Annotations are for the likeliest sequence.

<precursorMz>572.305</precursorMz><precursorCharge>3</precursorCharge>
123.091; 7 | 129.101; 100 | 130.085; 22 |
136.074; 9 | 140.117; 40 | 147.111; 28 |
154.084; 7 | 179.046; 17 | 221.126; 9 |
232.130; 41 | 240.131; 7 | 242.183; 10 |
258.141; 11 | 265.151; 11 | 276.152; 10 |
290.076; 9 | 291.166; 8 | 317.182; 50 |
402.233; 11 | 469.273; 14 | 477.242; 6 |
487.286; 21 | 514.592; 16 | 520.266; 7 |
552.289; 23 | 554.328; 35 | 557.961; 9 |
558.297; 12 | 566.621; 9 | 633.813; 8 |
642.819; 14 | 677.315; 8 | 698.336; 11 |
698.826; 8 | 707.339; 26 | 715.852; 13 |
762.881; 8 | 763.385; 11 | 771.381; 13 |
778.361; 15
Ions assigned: 129.101 = b2++, 147.111 = y1, 130.085 = y1-NH3, 778.361 = y7, 469.273 = b8++, 566.621 = prec-NH3+++, 677.315 = y6, 477.242 = y4
Best hit: KKVPDQLQTAEGWSK, 0.90
Calculated monoisotopic mass: 1713.9050 Da
Matched intensity: 29%

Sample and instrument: Recorded for this sample: organism: Nicotiana benthamiana. Digestion enzyme: trypsin. Mass spectrometer Orbitrap Exploris 480, fragmentation HCD.